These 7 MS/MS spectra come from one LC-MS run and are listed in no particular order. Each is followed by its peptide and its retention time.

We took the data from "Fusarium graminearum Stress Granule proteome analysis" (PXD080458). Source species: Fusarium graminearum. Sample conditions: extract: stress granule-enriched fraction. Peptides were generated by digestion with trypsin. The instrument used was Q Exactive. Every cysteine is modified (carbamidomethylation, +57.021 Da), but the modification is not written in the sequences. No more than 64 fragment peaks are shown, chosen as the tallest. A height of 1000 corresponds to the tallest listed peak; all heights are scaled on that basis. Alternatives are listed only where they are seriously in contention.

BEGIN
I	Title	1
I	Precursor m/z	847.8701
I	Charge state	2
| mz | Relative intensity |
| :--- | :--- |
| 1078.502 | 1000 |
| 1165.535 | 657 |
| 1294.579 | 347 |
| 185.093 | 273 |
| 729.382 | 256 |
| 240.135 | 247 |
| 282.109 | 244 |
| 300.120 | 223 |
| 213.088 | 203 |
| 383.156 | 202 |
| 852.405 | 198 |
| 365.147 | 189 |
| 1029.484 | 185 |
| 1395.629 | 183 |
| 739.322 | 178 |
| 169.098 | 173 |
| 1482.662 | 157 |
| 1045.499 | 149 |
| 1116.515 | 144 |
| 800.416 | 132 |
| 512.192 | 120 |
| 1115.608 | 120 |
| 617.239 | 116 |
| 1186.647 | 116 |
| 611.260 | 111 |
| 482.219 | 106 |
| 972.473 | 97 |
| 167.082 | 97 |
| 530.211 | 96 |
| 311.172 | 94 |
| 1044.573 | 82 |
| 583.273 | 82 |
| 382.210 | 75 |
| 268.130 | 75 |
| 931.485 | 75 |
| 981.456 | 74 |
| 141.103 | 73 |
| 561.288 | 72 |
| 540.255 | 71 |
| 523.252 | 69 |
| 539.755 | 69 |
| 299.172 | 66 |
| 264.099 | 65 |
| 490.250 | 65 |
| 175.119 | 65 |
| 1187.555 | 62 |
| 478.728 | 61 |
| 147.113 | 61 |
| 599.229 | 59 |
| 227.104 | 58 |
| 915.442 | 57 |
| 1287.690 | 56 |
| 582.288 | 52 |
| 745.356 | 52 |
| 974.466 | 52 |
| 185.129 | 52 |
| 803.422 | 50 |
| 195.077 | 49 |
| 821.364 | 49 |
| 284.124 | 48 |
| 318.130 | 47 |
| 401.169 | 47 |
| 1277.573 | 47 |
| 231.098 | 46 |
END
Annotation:
| m/z | ion |
|---|---|
| 175.119 | y1 |
| 185.093 | a2 |
| 195.077 | b2-H2O |
| 213.088 | b2 |
| 227.104 | int. PE |
| 231.098 | int. TE |
| 282.109 | b3-H2O |
| 300.120 | b3 |
| 318.130 | int. STE |
| 383.156 | b4-H2O |
| 401.169 | b4 |
| 482.219 | y3 |
| 530.211 | b5 |
| 539.755 | y8 2+ |
| 540.255 | y8 2+ isotope |
| 583.273 | y9 2+ |
| 599.229 | b6-H2O |
| 611.260 | y4 |
| 617.239 | b6 |
| 739.322 | y5 |
| 852.405 | y6 |
| 981.456 | y7 |
| 1078.502 | y8 |
| 1165.535 | y9 |
| 1294.579 | y10 |
| 1395.629 | y11 |
| 1482.662 | y12 |
Matches: {"DPSTESPELQECFR": 0.99}
Recorded at 35.8 min

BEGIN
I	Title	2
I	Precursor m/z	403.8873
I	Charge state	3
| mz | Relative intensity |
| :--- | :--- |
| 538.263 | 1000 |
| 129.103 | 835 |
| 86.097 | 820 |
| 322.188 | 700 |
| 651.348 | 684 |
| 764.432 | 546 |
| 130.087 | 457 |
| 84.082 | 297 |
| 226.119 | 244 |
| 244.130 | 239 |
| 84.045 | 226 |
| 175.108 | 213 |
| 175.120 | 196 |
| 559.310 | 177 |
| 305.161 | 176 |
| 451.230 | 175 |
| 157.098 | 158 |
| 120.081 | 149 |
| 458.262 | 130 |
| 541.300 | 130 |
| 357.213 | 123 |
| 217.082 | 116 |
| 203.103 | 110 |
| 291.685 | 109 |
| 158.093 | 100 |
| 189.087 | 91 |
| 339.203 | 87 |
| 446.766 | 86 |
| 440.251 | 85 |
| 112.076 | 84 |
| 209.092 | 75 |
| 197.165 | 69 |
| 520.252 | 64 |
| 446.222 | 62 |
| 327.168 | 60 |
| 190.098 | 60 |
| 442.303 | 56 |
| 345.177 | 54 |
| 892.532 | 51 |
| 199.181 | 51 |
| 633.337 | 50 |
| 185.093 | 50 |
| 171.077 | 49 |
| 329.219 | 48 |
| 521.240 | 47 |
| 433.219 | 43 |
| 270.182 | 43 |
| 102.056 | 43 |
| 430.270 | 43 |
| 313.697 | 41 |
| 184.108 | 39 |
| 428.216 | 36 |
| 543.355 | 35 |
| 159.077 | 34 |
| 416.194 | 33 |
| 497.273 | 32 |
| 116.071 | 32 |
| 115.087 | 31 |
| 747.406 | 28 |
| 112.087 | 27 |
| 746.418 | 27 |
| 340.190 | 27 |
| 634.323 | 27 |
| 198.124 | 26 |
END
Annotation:
| m/z | ion |
|---|---|
| 84.045 | immonium E-H2O |
| 84.082 | immonium K-NH3 |
| 86.097 | immonium L/I |
| 102.056 | immonium E |
| 112.087 | immonium R-NH3 |
| 120.081 | immonium F |
| 158.093 | y1-NH3 |
| 175.108 | a2 |
| 175.120 | y1 |
| 185.093 | b2-H2O |
| 189.087 | int. TD-CO |
| 203.103 | b2 |
| 217.082 | int. TD |
| 226.119 | y3 2+ |
| 244.130 | int. DK |
| 305.161 | y2-NH3 |
| 322.188 | y2 |
| 327.168 | int. TDK-H2O |
| 345.177 | int. TDK |
| 357.213 | int. DKL |
| 428.216 | b4-H2O |
| 433.219 | y3-H2O |
| 442.303 | int. KLIS |
| 446.222 | b4 |
| 446.766 | y7 2+ |
| 451.230 | y3 |
| 458.262 | int. TDKL |
| 520.252 | y4-H2O |
| 521.240 | y4-NH3 |
| 538.263 | y4 |
| 541.300 | b5-H2O |
| 559.310 | b5 |
| 633.337 | y5-H2O |
| 634.323 | y5-NH3 |
| 651.348 | y5 |
| 746.418 | y6-H2O |
| 747.406 | y6-NH3 |
| 764.432 | y6 |
| 892.532 | y7 |
Matches: {"TTDKLISEFR": 0.99}
Recorded at 34.5 min

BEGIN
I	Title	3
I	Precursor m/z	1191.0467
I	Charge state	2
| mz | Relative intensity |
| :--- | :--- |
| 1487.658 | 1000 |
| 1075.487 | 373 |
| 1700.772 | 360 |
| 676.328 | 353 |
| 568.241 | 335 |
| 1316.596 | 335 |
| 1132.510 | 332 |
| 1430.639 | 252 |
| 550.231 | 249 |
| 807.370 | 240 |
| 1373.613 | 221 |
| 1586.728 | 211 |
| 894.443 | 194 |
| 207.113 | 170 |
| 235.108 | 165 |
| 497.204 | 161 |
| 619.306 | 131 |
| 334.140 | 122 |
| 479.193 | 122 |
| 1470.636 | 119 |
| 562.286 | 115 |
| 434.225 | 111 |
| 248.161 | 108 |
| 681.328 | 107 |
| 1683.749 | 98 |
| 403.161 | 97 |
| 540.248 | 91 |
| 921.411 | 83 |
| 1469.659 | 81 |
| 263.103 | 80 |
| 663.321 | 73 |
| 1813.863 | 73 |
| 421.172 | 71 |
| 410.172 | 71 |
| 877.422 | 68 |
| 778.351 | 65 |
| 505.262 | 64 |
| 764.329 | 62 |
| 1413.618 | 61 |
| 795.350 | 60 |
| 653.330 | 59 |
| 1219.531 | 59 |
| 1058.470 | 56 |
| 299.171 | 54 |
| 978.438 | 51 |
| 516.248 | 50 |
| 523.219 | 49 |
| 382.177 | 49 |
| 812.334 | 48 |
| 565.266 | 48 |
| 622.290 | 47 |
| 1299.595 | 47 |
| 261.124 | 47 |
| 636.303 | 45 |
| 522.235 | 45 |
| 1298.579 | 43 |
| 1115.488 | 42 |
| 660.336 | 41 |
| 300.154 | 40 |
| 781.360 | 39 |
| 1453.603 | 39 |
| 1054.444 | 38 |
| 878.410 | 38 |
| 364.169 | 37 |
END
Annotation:
| m/z | ion |
|---|---|
| 207.113 | a2 |
| 235.108 | b2 |
| 248.161 | y2 |
| 263.103 | int. FD |
| 299.171 | int. AIN |
| 300.154 | int. DAI |
| 334.140 | int. FDA |
| 364.169 | b3-H2O |
| 382.177 | b3 |
| 410.172 | int. FFD |
| 434.225 | y4 |
| 479.193 | b4-H2O |
| 497.204 | b4 |
| 505.262 | y5 |
| 540.248 | a5 |
| 550.231 | b5-H2O |
| 562.286 | y6 |
| 568.241 | b5 |
| 619.306 | y7 |
| 653.330 | a6 |
| 663.321 | b6-H2O |
| 676.328 | y8 |
| 681.328 | b6 |
| 778.351 | b7-NH3 |
| 807.370 | y9 |
| 894.443 | b8 |
| 921.411 | y10 |
| 978.438 | y11 |
| 1058.470 | y12-NH3 |
| 1075.487 | y12 |
| 1115.488 | y13-NH3 |
| 1132.510 | y13 |
| 1219.531 | y14 |
| 1298.579 | y15-H2O |
| 1316.596 | y15 |
| 1373.613 | y16 |
| 1413.618 | y17-NH3 |
| 1430.639 | y17 |
| 1469.659 | y18-H2O |
| 1470.636 | y18-NH3 |
| 1487.658 | y18 |
| 1586.728 | y19 |
| 1683.749 | y20-NH3 |
| 1700.772 | y20 |
| 1813.863 | y21 |
Matches: {"SFFDAINVGGGPSGPGNMGGGAGETK": 0.99}
Recorded at 50.9 min

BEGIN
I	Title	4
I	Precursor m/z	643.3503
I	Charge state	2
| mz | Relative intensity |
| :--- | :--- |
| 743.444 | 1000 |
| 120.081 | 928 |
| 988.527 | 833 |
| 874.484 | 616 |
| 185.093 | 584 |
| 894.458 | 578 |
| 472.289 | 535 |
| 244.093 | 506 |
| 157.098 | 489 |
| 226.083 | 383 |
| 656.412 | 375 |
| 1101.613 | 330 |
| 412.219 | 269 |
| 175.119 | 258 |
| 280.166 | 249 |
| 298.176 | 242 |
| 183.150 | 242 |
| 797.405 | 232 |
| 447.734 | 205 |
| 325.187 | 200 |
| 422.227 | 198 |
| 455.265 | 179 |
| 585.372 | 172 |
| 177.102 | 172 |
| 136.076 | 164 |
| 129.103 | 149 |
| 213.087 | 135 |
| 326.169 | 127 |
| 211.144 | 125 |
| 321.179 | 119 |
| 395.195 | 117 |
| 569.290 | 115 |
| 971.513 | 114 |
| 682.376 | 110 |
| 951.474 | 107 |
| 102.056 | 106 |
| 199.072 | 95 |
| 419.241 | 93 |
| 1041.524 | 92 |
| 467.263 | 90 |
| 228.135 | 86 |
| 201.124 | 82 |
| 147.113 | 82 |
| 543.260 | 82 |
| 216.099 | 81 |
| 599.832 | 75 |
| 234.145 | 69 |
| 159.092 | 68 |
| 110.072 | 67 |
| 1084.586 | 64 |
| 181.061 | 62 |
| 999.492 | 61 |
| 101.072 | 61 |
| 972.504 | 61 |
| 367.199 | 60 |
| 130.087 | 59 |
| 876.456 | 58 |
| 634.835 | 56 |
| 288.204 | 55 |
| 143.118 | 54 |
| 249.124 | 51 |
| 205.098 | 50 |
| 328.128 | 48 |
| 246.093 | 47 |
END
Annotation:
| m/z | ion |
|---|---|
| 157.098 | a2 |
| 175.119 | y1 |
| 183.150 | int. PL-CO |
| 185.093 | b2 |
| 201.124 | int. SL |
| 211.144 | int. PL |
| 228.135 | int. LN |
| 246.093 | int. NM |
| 280.166 | b3-H2O |
| 288.204 | y2 |
| 298.176 | b3 |
| 325.187 | int. PLN |
| 395.195 | b4-NH3 |
| 412.219 | b4 |
| 455.265 | y4-NH3 |
| 472.289 | y4 |
| 543.260 | b5 |
| 585.372 | y5 |
| 599.832 | y11 2+ |
| 634.835 | precursor-NH3 2+ |
| 656.412 | y6 |
| 743.444 | y7 |
| 874.484 | y8 |
| 988.527 | y9 |
| 1084.586 | y10-NH3 |
| 1101.613 | y10 |
Matches: {"SPLNMSALPSLR": 0.99}
Recorded at 49.1 min

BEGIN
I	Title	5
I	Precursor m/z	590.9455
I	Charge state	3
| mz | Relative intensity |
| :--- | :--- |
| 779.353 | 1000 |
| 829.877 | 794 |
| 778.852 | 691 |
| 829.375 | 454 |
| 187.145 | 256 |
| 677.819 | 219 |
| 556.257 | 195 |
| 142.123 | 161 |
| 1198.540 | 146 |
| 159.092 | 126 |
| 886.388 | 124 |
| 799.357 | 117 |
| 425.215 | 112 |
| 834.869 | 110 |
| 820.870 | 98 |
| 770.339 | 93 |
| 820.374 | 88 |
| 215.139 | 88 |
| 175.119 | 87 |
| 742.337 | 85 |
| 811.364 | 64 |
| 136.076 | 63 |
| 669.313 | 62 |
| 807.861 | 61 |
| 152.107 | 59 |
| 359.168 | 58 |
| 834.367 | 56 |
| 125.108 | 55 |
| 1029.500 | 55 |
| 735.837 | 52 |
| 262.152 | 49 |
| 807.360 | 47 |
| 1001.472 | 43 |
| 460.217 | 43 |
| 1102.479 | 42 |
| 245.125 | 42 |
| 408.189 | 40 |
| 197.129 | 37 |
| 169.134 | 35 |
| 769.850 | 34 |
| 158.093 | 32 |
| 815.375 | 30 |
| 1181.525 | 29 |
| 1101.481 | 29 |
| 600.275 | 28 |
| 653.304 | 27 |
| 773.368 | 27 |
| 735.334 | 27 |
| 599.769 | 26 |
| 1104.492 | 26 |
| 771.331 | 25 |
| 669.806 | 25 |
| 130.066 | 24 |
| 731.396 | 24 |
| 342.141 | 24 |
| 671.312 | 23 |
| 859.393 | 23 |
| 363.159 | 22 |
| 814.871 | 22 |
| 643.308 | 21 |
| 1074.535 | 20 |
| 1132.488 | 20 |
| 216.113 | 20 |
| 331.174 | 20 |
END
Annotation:
| m/z | ion |
|---|---|
| 136.076 | immonium Y |
| 158.093 | y1-NH3 |
| 159.092 | immonium W |
| 175.119 | y1 |
| 187.145 | a2 |
| 197.129 | b2-H2O |
| 215.139 | b2 |
| 245.125 | y2-NH3 |
| 262.152 | y2 |
| 359.168 | int. SDR |
| 363.159 | y5-NH3 2+ |
| 408.189 | y3-NH3 |
| 425.215 | y3 |
| 460.217 | int. TSDR |
| 556.257 | y4 |
| 599.769 | y10 2+ |
| 600.275 | y10 2+ isotope |
| 669.313 | y11-NH3 2+ |
| 677.819 | y11 2+ |
| 735.334 | y12 2+ |
| 742.337 | y5 |
| 769.850 | y13-H2O 2+ |
| 770.339 | y13-NH3 2+ |
| 778.852 | y13 2+ |
| 779.353 | y13 2+ isotope |
| 799.357 | y6 |
| 820.374 | y14-H2O 2+ |
| 820.870 | y14-NH3 2+ |
| 829.375 | y14 2+ |
| 829.877 | y14 2+ isotope |
| 886.388 | y7 |
| 1029.500 | b10 |
| 1101.481 | y9 |
| 1198.540 | y10 |
Matches: {"LTSDRPSQSGWMYSR": 0.99}
Recorded at 30.3 min

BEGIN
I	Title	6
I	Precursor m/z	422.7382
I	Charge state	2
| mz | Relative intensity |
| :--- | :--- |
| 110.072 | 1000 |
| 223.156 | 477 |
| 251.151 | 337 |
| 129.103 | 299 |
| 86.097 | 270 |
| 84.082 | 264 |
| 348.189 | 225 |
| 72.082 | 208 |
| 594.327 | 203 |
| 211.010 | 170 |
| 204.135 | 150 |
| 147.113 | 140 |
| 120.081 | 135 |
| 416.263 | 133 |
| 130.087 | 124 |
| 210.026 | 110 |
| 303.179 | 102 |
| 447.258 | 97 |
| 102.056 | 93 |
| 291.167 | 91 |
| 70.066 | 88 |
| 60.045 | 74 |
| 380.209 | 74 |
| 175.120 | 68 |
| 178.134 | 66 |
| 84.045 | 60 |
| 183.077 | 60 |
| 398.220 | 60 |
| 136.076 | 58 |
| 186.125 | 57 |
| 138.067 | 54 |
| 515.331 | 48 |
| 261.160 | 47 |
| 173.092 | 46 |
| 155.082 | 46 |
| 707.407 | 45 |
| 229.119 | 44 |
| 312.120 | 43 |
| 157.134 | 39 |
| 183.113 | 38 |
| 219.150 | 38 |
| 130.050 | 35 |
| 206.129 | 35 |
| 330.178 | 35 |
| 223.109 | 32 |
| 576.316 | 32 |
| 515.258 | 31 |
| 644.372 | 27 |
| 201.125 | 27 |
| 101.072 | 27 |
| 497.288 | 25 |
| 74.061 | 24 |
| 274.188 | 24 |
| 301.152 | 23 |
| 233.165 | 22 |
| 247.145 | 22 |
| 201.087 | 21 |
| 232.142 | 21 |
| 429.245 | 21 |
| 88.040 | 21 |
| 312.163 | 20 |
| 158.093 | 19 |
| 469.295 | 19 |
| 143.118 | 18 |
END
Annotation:
| m/z | ion |
|---|---|
| 60.045 | immonium S |
| 72.082 | immonium V |
| 84.082 | immonium K-NH3 |
| 86.097 | immonium L/I |
| 110.072 | immonium H |
| 120.081 | immonium F |
| 129.103 | y1-H2O |
| 130.087 | y1-NH3 |
| 147.113 | y1 |
| 186.125 | y2-H2O |
| 204.135 | y2 |
| 219.150 | int. FV-CO |
| 223.156 | a2 |
| 233.165 | int. LF-CO |
| 247.145 | int. FV |
| 251.151 | b2 |
| 261.160 | int. LF |
| 291.167 | y3 |
| 301.152 | int. VGSG |
| 330.178 | y4-H2O |
| 348.189 | y4 |
| 380.209 | b3-H2O |
| 398.220 | b3 |
| 429.245 | y5-H2O |
| 447.258 | y5 |
| 469.295 | a4 |
| 497.288 | b4 |
| 576.316 | y6-H2O |
| 594.327 | y6 |
| 707.407 | y7 |
Matches: {"HLFVGSGK": 0.99}
Recorded at 20.2 min

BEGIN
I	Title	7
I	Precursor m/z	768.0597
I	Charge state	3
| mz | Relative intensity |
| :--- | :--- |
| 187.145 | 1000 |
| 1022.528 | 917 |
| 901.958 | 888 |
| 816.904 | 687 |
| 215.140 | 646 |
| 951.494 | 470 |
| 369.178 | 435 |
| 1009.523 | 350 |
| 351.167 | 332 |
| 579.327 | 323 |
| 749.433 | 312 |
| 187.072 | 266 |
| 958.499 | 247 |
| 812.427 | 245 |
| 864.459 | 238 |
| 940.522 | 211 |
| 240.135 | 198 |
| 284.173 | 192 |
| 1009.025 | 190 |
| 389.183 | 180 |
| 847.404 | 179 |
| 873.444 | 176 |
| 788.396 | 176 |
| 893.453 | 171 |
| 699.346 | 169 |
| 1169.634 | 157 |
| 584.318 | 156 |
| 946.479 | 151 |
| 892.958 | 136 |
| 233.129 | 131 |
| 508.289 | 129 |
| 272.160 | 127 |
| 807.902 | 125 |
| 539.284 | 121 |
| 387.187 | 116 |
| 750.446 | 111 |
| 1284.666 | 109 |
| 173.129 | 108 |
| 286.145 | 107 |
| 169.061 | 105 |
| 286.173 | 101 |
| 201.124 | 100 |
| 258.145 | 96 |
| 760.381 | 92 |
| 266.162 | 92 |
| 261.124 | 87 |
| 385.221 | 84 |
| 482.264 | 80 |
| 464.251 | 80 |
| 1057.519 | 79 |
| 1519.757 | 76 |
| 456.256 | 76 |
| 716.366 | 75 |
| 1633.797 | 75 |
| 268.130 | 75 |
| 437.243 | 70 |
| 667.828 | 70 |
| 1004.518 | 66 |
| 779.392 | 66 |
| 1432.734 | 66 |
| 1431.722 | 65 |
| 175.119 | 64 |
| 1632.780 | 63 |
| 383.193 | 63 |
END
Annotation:
| m/z | ion |
|---|---|
| 169.061 | b2-H2O |
| 173.129 | int. VT-CO |
| 187.072 | b2 |
| 187.145 | int. TL-CO |
| 201.124 | int. VT |
| 215.140 | int. TL |
| 258.145 | a3 |
| 266.162 | y2-H2O |
| 268.130 | b3-H2O |
| 272.160 | int. TLG |
| 284.173 | y2 |
| 286.145 | b3 |
| 369.178 | b4-H2O |
| 385.221 | y3 |
| 387.187 | b4 |
| 456.256 | y4 |
| 482.264 | b5-H2O |
| 539.284 | b6-H2O |
| 584.318 | y5 |
| 699.346 | y6 |
| 716.366 | y12 2+ |
| 779.392 | y14-H2O 2+ |
| 788.396 | y14 2+ |
| 807.902 | y15-H2O 2+ |
| 812.427 | y7 |
| 816.904 | y15 2+ |
| 873.444 | y16 2+ |
| 892.958 | y17-H2O 2+ |
| 893.453 | y17-NH3 2+ |
| 901.958 | y17 2+ |
| 940.522 | y8 |
| 958.499 | y18 2+ |
| 1009.025 | y19 2+ |
| 1009.523 | y19 2+ isotope |
| 1169.634 | y10 |
| 1284.666 | y11 |
| 1431.722 | y12 |
| 1432.734 | y12 isotope |
| 1632.780 | y15 |
| 1633.797 | y15 isotope |
Matches: {"EGVTLGLGGSFDTQKLDQATHK": 0.99}
Recorded at 42.9 min